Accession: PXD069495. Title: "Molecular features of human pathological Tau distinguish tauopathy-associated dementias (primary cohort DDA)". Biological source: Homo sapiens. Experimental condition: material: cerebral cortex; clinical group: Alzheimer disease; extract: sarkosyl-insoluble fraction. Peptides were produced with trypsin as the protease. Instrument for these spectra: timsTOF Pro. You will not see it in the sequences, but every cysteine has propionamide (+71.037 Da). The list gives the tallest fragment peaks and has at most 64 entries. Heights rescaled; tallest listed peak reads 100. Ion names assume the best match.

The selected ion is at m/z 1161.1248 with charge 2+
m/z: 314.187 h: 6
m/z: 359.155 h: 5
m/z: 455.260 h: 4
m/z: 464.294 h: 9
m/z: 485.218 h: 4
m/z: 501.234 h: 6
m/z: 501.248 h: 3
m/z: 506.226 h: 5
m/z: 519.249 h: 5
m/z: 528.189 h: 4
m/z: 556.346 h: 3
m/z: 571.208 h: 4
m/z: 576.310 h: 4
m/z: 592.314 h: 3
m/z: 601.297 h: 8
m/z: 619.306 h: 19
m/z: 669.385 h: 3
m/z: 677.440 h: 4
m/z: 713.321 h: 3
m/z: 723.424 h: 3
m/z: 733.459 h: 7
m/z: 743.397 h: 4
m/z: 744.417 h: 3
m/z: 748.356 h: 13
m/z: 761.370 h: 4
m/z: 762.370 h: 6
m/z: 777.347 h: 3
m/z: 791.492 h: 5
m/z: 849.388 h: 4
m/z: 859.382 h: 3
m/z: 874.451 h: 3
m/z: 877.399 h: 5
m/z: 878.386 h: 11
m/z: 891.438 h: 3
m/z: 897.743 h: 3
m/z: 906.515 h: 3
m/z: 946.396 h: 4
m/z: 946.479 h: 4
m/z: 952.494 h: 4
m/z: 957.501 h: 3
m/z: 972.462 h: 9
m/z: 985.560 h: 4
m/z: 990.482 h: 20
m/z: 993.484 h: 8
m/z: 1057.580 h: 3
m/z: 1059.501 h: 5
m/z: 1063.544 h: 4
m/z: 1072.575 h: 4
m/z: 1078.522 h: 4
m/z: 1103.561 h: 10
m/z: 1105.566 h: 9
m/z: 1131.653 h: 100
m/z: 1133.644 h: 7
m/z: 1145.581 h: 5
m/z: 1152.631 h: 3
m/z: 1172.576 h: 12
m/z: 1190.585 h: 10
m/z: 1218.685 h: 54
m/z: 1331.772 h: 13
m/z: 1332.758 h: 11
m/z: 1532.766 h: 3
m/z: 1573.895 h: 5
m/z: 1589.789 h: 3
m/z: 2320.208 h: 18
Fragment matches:
b3: 359.155
y4: 464.294
b4: 506.226
b5-H2O: 601.297
b5: 619.306
y7: 733.459
b6: 748.356
b7-H2O: 859.382
b7: 877.399
b8-H2O: 972.462
b8: 990.482
b9: 1103.561
y11: 1131.653
b10-H2O: 1172.576
b10: 1190.585
y12: 1218.685
y13: 1331.772
y15: 1573.895
Peptide: TQEFIEELLSPPFGGLVAFVK
Confidence in the match: 99%
Mods: none; Precursor mass error: -0.2 ppm; Matched intensity: 58%; Bond coverage: 10 of 20; Protein: Vacuolar protein sorting-associated protein 52 homolog (VPS52, Q8N1B4); Position in protein: 597-617; Neutral mass: 2320.235 Da; Order not shown by the fragments: T1-E3, P11-G14, G15-V17, A18-K21